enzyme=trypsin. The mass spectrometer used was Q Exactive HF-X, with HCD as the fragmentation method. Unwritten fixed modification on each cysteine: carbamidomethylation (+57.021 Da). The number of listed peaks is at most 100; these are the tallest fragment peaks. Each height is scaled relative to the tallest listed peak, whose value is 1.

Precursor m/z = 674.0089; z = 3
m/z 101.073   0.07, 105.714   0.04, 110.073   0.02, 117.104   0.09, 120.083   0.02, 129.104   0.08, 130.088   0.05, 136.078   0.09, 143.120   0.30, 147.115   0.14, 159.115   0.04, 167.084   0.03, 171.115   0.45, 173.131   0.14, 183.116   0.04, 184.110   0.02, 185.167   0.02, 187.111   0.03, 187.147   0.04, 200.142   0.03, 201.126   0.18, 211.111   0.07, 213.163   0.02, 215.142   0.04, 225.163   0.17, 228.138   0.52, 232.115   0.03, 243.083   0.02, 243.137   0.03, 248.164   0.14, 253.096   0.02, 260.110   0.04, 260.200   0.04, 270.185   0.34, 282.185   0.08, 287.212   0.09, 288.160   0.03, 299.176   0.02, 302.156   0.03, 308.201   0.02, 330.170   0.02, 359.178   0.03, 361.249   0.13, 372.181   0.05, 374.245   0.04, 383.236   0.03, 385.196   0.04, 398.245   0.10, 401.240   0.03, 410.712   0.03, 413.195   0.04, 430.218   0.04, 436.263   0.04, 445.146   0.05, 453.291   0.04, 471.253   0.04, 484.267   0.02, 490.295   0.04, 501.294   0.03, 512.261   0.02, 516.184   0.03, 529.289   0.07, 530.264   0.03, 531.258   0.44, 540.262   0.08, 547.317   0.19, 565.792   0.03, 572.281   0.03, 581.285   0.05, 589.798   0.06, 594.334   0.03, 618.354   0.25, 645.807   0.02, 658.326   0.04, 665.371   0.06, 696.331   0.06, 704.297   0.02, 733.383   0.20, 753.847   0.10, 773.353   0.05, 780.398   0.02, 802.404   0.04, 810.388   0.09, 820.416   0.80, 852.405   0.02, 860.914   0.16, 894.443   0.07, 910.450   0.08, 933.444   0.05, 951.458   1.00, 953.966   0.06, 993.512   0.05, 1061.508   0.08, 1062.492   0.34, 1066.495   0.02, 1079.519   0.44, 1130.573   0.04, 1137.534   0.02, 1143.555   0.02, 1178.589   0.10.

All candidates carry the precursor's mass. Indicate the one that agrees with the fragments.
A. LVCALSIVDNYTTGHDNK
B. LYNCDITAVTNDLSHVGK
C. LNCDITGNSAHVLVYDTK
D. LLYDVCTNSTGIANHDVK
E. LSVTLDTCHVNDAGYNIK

The peptide is LSVTLDTCHVNDAGYNIK (E).

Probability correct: 0.99
Matched peaks:
* 110.07 = imm. H
* 129.10 = y1-H2O
* 130.09 = y1-NH3
* 136.08 = imm. Y
* 147.12 = y1
* 173.13 = a2
* 183.12 = b2-H2O
* 201.13 = b2
* 260.20 = y2
* 282.19 = b3-H2O
* 374.25 = y3
* 383.24 = b4-H2O
* 565.79 = y10(2+)
* 594.33 = y5
* 645.81 = y11(2+)
* 665.37 = y6
* 696.33 = y12(2+)
* 753.85 = y13(2+)
* 780.40 = y7
* 810.39 = y14(2+)
* 852.41 = y15-NH3(2+)
* 860.91 = y15(2+)
* 894.44 = y8
* 910.45 = y16(2+)
* 953.97 = y17(2+)
* 993.51 = y9
* 1130.57 = y10